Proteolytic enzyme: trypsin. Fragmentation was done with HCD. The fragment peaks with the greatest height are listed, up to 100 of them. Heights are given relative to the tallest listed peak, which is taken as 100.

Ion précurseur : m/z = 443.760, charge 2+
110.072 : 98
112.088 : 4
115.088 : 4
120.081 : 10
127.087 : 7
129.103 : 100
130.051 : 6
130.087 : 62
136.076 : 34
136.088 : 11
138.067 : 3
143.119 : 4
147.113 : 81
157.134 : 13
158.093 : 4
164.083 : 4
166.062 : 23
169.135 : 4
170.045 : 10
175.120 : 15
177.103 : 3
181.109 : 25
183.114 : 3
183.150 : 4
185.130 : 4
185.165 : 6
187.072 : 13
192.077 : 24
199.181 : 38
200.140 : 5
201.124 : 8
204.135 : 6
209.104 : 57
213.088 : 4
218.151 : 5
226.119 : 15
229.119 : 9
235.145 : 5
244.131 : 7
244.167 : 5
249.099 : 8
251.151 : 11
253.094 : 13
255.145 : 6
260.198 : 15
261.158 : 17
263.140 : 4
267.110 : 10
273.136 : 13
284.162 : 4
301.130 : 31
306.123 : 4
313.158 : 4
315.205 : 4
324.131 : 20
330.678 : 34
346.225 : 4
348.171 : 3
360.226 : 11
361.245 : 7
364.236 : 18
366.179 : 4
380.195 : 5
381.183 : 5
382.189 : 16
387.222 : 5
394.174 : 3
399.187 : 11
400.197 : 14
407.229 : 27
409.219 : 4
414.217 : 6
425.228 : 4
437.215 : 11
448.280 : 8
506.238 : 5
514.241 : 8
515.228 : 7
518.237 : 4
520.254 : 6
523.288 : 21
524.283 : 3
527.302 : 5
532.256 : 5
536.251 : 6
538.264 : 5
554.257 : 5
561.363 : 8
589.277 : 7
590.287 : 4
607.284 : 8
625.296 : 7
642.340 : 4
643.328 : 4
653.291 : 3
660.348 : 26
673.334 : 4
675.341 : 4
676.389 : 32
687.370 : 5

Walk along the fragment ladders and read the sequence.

For precursor m/z 443.760 and charge 2+: neutral mass 885.505 Da.

From a start of water plus a proton (19.018), the y ions read from the C-terminal end:
y1 147.113: +128.095 = K
y2 261.158: +114.045 = N
y3 360.226: +99.068 = V
y4 523.288: +163.062 = Y
y5 660.348: +137.060 = H
Final y -> MH+: 226.16 = possibly L/I + L/I

Starting from a proton (1.007), the b series reads from the N-terminus:
b 364.236: +363.229 = a gap that this step does not resolve
b 527.302: +163.066 = Y
Remainder from the last b ion to MH+ minus water: 341.20 = a gap that this step does not resolve

Combined: <gap 226.16>HYVNK. These steps give only the mass of each gap.

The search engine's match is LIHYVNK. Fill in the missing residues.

226.16: LI, 226.168 by calculation
The whole peptide comes to 885.507 Da, against 885.505 measured.

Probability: 98%
Peak assignments:
129.103	y1-H2O
110.072	H immonium
147.113	y1
130.087	y1-NH3
199.181	a2
330.678	y5 2+
136.076	Y immonium
660.348	y5
523.288	y4
364.236	b3
261.158	y2
400.197	internal HYV
360.226	y3
514.241	internal HYVN
244.131	y2-NH3
255.145	b4-H2O 2+
414.217	internal IHY
387.222	y6 2+
527.302	b4
346.225	b3-H2O
643.328	y5-NH3